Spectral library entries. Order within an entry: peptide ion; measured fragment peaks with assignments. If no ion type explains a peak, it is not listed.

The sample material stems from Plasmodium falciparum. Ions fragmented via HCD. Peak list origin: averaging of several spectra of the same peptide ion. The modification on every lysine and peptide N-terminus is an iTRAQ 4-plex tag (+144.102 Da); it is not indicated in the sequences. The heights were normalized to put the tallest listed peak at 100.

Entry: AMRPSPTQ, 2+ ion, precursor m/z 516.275
```text
885.466 , 37 b7
868.450 , 12 b7-NH3
867.462 , 30 b7-H2O
857.479 , 25 a7
816.404 , 65 y7
687.372 , 20 b5
685.363 , 23 y6
670.345 , 60 b5-NH3
669.361 , 28 b5-H2O
659.377 , 25 a5
529.261 , 27 y5
507.762 , 100 precursor-NH3^2+
507.269 , 79 precursor-H2O^2+
503.290 , 45 b3
486.260 , 57 b3-NH3
443.240 , 59 b7^2+
434.234 , 28 b7-H2O^2+
383.710 , 21 b6-H2O^2+
345.175 , 17 y3
286.138 , 11 internal-SPT
248.124 , 13 y2
216.144 , 13 b1
147.076 , 21 y1
145.107 , 22 tag ion
130.049 , 27 y1-NH3
```
Certainty: confident

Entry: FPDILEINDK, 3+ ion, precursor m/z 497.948
```text
859.474 , 16 b6
831.480 , 2 a6
762.416 , 9 y5
745.397 , 3 y5-H2O isotope
744.405 , 6 y5-H2O
730.430 , 20 b5
633.372 , 18 y4
617.345 , 62 b4
616.347 , 6 y4-NH3
589.350 , 6 a4
568.302 , 3 internal-PDILE
520.288 , 58 y3
504.261 , 96 b3
503.261 , 21 y3-NH3
406.244 , 25 y2
326.173 , 17 internal-PDI
292.179 , 35 b1
291.216 , 100 y1
264.184 , 7 a1
243.136 , 7 internal-LE
230.079 , 1 internal-ND
228.136 , 2 internal-IN
225.125 , 2 internal-LE-H2O
215.140 , 8 internal-LE-CO
213.088 , 8 internal-PD
145.109 , 30 tag ion
102.055 , 20 E immonium
```
Certainty: confident